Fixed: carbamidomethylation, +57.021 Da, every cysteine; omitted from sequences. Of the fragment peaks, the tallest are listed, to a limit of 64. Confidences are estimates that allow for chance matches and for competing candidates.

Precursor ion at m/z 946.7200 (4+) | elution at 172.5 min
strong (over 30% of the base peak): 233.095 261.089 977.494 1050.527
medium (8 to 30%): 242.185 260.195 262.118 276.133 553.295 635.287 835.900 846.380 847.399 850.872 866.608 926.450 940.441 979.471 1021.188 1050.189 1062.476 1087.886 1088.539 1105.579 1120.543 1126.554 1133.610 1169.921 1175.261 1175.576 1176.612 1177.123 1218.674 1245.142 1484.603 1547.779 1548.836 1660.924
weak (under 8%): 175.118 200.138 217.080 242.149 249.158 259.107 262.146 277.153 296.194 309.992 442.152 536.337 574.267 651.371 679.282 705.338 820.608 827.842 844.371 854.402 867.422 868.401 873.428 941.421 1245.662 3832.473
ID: MEFNLSNSEEIHSDFQTLISEILKPNDDYLLK with an M+1 precursor - 0.80 or MEFNLSNSEEIHSDFQ[Deamidated]TLISEILKPNDDYLLK - 0.05 or none of these - 0.15
From protein: Serpin B10 (SERPINB10, P48595) | Location: 78-109 | Organism: Homo sapiens | Neutral mass: 3782.851 Da (M+1 peak)
Fragment matches under the best match:
ion	m/z
y8	977.494
b2	261.089
y27^3 M+1	1050.527
a2	233.095
y9	1105.579
int. FN	262.118
y20^2 M+1	1177.123
y10	1218.674
y2	260.195
y27^3	1050.189
y26^3	1021.188
y28^3	1087.886
y21^2	1245.142
b5	635.287
y14	1660.924
y20^2	1176.612
int. FQ	276.133
y9^2	553.295
y2-H2O	242.185
y5	651.371
int. PNDD	442.152
y4	536.337
int. YL	277.153
int. SE	217.080
int. YL-CO	249.158

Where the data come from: The sample comes from Homo sapiens. The sample: material: monocyte culture supernatant (secretome); method: SDS-PAGE in-gel digest, nanoLC-MS/MS Q Exactive HCD, label-free. For digestion, trypsin was used. Tandem mass spectra were obtained by HCD.